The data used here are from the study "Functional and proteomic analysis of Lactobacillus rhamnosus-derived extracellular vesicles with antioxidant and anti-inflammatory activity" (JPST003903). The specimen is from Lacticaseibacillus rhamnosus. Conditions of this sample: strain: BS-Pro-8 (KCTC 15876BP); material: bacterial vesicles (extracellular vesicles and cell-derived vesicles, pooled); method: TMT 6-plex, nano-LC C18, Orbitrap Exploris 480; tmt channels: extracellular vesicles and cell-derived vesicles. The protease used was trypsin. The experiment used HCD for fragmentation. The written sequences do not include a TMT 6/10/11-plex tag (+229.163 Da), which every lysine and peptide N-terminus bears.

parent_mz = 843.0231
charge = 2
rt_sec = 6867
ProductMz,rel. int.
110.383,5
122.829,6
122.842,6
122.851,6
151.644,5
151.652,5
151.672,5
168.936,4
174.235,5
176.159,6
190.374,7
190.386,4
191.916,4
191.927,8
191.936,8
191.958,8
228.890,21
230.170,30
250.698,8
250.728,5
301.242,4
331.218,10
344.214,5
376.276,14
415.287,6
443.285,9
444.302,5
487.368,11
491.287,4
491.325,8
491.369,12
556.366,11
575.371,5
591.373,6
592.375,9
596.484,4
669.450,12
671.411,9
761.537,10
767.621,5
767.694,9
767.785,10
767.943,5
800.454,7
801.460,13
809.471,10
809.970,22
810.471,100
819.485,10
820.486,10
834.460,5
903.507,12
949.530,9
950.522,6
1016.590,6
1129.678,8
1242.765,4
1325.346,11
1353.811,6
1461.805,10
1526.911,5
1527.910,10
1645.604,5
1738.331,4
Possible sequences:
1. NVLLLAQEQAK, 99%
PTMs: only the fixed ones | Chemical formula: C70[13C]8H135N17[15N]2O21 | Share of listed intensity explained: 22% | Cleavages seen: 7 of 10 | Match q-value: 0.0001 | Measured neutral mass: 1684.032 Da | Order not shown by the fragments: A6-E8, Q9-A10
Peak identities:
- intact tag, 230.170
- b1, 344.214
- y1, 376.276
- a2, 415.287
- b2, 443.285
- b3, 556.366
- y3, 575.371
- b4, 669.450
- y10²⁺, 671.411
- y6, 903.507
- y7, 1016.590
- y8, 1129.678
- y9, 1242.765